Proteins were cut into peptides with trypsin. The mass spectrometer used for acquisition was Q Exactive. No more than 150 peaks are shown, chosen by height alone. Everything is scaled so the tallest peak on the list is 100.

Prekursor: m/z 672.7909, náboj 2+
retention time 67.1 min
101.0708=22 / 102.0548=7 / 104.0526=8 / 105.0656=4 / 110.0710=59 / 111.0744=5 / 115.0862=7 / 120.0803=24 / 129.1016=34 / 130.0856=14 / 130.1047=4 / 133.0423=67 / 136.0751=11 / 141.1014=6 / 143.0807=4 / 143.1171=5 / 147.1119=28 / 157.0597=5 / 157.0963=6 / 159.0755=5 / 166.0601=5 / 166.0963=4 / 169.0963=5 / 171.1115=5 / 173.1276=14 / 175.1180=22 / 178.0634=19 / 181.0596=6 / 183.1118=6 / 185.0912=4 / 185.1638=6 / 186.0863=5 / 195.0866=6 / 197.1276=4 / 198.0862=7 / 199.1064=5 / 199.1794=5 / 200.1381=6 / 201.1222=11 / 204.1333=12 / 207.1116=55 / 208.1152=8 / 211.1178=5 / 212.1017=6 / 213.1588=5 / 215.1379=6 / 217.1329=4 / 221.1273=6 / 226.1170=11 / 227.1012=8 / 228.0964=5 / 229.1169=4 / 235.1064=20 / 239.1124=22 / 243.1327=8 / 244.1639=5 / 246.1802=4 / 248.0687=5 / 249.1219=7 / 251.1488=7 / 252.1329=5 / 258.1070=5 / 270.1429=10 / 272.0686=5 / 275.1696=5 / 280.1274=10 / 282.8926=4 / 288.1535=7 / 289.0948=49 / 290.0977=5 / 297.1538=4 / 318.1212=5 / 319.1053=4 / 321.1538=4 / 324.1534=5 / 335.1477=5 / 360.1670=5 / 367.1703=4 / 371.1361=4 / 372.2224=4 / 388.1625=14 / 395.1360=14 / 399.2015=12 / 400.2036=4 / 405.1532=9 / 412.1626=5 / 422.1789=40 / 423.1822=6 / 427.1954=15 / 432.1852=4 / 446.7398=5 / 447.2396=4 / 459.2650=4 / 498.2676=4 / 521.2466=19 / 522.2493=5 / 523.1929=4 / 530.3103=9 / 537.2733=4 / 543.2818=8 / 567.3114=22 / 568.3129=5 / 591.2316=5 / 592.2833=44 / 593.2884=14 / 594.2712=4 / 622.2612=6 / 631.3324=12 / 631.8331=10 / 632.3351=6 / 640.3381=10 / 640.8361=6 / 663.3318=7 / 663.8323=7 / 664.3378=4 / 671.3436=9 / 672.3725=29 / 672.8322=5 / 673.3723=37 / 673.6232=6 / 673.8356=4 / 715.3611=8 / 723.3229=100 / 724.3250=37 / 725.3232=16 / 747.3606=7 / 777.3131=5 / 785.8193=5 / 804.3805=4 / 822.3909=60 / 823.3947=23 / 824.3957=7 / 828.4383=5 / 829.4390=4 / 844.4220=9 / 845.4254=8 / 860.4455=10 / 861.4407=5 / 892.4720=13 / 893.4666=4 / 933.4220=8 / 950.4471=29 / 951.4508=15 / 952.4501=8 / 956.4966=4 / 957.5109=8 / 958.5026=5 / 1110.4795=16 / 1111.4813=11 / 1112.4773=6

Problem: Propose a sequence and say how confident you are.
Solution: {"SFC[Carbamidomethyl]QVMAVSC[Carbamidomethyl]R": "90%"}

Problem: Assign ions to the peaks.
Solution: 723.3229: y6, 133.0423: Imm-C(cam), 822.3909: y7, 207.1116: a2, 592.2833: y5, 422.1789: y3, 724.3250: y6 M+1, 950.4471: y8, 120.0803: Imm-F, 823.3947: y7 M+1, 101.0708: Imm-Q, 175.1180: y1, 235.1064: b2, 521.2466: y4, 1110.4795: y9, 725.3232: y6 M+2, 951.4508: y8 M+1, 395.1360: b3, 593.2884: y5 M+1, 388.1625: int C[Carbamidomethyl]QV, 1111.4813: y9 M+1, 405.1532: y3-NH3, 952.4501: y8 M+2, 933.4220: y8-NH3, 208.1152: a2 M+1, 104.0526: Imm-M, 824.3957: y7 M+2, 622.2612: b5, 423.1822: y3 M+1, 1112.4773: y9 M+2, 335.1477: y2, 522.2493: y4 M+1, 318.1212: y2-NH3, 523.1929: b4, 804.3805: y7-H2O

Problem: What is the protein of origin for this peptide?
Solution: trypsin (LOC115589972, A0A671UD16), residues 221 to 231.

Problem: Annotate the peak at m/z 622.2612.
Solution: Identity of m/z 622.2612: b5 - the first 5 residues (SFCQV), charge 1+.